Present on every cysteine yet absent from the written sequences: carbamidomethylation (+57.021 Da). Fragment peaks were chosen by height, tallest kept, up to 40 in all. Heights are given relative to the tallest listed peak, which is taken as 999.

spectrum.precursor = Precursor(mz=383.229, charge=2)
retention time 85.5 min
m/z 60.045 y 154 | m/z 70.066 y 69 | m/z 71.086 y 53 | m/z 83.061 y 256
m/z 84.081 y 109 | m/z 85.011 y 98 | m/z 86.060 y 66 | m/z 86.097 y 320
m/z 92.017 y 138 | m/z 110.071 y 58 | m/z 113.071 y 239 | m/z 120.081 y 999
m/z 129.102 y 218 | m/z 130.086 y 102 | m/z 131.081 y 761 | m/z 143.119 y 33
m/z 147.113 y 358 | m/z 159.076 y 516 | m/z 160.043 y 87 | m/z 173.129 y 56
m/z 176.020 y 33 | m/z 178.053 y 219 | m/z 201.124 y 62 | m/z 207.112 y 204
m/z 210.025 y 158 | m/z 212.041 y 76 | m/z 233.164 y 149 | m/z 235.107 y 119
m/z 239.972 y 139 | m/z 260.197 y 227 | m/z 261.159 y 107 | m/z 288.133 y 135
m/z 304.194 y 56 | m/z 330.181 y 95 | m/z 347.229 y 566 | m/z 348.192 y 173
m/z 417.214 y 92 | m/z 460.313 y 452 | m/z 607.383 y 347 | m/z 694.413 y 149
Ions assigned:
ion	m/z
y1 +K	147.113
y2 +L	260.197
y3 +S	347.229
y4 +L	460.313
y5 +F	607.383
y5 2+	304.194
y6 +S	694.413
b2 +AS	159.076
y1-H2O	129.102
y1-NH3	130.086
b3-H2O	288.133
a2	131.081
int. LS-CO	173.129
int. LS	201.124
int. SF-CO	207.112
int. FL-CO	233.164
int. SF	235.107
int. FL	261.159
int. SFL-H2O	330.181
int. SFL	348.192
imm S	60.045
imm K-NH3	84.081
imm L/I	86.097
imm F	120.081
Top hit: ASFLSLK (confidence 0.99)
Molecular formula: C36H60N8O10
Intensity explained: 78%
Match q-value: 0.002
Order not fixed by the main ion series: none

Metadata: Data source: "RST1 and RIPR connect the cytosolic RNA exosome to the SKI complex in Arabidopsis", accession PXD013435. Sample: Arabidopsis thaliana. The sample: strain: Col-0; material: flower buds. Digested with trypsin. The instrument was Q Exactive.